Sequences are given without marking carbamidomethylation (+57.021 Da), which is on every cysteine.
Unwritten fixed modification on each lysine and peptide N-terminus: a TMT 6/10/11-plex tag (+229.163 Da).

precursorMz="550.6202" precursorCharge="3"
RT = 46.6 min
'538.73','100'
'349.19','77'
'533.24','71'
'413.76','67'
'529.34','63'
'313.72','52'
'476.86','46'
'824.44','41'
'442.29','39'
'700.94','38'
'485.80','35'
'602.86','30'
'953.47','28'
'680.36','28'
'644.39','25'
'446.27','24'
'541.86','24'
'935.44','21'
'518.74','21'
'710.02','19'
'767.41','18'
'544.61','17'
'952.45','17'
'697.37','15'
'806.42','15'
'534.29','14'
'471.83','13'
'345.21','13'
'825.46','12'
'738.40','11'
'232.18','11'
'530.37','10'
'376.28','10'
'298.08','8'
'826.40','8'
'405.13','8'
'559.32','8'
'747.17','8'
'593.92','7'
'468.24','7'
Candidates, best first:
1) GQNPAEGSFSTLGR 99%
Elemental formula: C67[13C]4H113N20[15N]O24 | Bonds covered: 11 of 13 | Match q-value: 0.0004 | From protein: E3 ubiquitin-protein ligase RNF6 (RNF6, Q9Y252) | Position in protein: 221-234 | Taxon: Homo sapiens | Neutral mass: 1648.839 Da
Ion assignments:
'538.73','100' = ?
'349.19','77' = b5 2+
'533.24','71' = y5
'413.76','67' = b6 2+
'529.34','63' = b3
'313.72','52' = b4 2+
'476.86','46' = b8-H2O 2+
'824.44','41' = y8
'442.29','39' = b7 2+
'700.94','38' = b12-H2O 2+
'485.80','35' = b8 2+
'602.86','30' = b10 2+
'953.47','28' = y9
'680.36','28' = y6
'644.39','25' = b11-H2O 2+
'446.27','24' = y4
'541.86','24' = ?
'935.44','21' = y9-H2O
'518.74','21' = ?
'710.02','19' = b12 2+
'767.41','18' = y7
'544.61','17' = parent-H2O 3+
'952.45','17' = b8-H2O
'697.37','15' = b5
'806.42','15' = y8-H2O
'534.29','14' = y5 13C
'471.83','13' = ?
'345.21','13' = y3
'825.46','12' = y8 13C
'738.40','11' = b13 2+
'232.18','11' = y2
'530.37','10' = b3 13C
'376.28','10' = ?
'298.08','8' = ?
'826.40','8' = ?
'405.13','8' = ?
'559.32','8' = b9 2+
'747.17','8' = ?
'593.92','7' = b10-H2O 2+
'468.24','7' = y9-H2O 2+

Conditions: The material is from Homo sapiens. Sample details: run type: fraction series; strain: Jurkat; material: cells; health: T-cell acute lymphoblastic leukemia cell line; time: 4 hours; tmt channels: vehicle (DMSO) x3, ALV1 1 µM, ALV2 1 µM; fraction: 2. enzyme=trypsin. The measurements used Orbitrap Fusion Lumos as the mass spectrometer and CID for fragmentation. Fragment m/z values are accurate only to about 0.5.